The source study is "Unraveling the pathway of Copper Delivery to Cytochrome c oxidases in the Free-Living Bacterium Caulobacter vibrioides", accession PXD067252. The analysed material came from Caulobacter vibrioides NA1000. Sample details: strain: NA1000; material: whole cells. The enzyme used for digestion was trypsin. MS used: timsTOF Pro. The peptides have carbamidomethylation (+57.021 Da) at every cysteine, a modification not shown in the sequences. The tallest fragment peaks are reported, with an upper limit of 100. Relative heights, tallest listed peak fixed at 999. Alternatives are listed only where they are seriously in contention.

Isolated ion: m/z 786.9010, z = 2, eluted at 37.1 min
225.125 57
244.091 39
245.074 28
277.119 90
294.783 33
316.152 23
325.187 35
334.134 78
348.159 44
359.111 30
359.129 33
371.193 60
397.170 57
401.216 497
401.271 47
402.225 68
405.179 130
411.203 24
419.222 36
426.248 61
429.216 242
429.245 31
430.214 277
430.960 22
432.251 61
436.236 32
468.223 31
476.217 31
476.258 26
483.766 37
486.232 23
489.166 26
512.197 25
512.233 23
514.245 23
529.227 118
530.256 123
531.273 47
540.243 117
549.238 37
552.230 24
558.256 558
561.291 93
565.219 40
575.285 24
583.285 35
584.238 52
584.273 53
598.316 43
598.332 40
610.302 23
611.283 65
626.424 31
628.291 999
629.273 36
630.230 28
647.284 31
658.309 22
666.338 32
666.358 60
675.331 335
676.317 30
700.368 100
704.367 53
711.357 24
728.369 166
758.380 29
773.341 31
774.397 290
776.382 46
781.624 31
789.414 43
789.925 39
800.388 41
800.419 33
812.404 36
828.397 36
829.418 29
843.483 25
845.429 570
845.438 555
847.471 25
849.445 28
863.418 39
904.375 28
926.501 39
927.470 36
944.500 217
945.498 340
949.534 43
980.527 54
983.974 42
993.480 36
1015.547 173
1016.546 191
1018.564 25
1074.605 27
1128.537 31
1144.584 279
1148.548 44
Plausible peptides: {"(pyro)-EIGFEAVAVNEDVAK": "75%", "another sequence or form": "25%"}
Peak identities:
ion	m/z
b2+	225.125
internal-FEA	348.159
internal-EAVA	371.193
internal-GFEA	405.179
b4-H2O+	411.203
b4+	429.216
y4+	432.251
b5-H2O+	540.243
b5+	558.256
y5+	561.291
b6-H2O+	611.283
y6-NH3+	658.309
y13-NH3++	666.338
y6+	675.331
a7+	700.368
b7+	728.369
y7+	774.397
y8-NH3+	828.397
y8+	845.438
y9-H2O+	926.501
y9-NH3+	927.470
y9+	944.500
y10+	1015.547
y10+ isotope	1016.546
y11+	1144.584